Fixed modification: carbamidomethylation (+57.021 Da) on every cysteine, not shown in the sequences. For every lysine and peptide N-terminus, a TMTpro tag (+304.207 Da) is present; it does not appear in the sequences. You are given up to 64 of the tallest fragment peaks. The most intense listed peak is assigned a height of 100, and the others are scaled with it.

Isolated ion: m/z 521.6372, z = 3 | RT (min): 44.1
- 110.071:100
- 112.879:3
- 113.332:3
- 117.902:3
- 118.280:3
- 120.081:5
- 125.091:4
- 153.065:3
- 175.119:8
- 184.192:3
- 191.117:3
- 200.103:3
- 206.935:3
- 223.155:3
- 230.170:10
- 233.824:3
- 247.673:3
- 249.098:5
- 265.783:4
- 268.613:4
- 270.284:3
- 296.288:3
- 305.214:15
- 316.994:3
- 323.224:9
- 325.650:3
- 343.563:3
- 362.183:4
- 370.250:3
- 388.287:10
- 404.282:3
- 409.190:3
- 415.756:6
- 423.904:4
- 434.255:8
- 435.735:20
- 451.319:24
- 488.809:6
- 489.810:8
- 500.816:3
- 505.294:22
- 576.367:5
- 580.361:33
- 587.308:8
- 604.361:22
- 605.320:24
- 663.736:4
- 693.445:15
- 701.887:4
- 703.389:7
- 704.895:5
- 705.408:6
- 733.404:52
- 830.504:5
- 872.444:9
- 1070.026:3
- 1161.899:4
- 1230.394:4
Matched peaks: 451.319 (y1) | 580.361 (y2) | 693.445 (y3) | 830.504 (y4) | 415.756 (y4(2+)) | 434.255 (b1) | 505.294 (b2) | 604.361 (b3) | 733.404 (b4) | 435.735 (b5(2+)) | 576.367 (a3) | 705.408 (a4) | 110.071 (imm(H)) | 305.214 (cleaved tag)
Proposed sequence: EAVEHLQ[+0.9840]K
Probability: 99%
Modified residues: deamidation on Q7
Chemical formula: C57[13C]14H117N13[15N]4O21
Calculated mass: 1561.8961 Da
Precursor error: -4.0 ppm
Explained intensity: 60%
Backbone bonds with an ion: 7 of 7
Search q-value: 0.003
Species: Homo sapiens
Observed mass: 1561.890 Da
Order taken from the database: none

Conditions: The sample derives from Homo sapiens. Proteolytic enzyme: trypsin. Mass spectrometer: Orbitrap Exploris 480. Fragmentation method: HCD.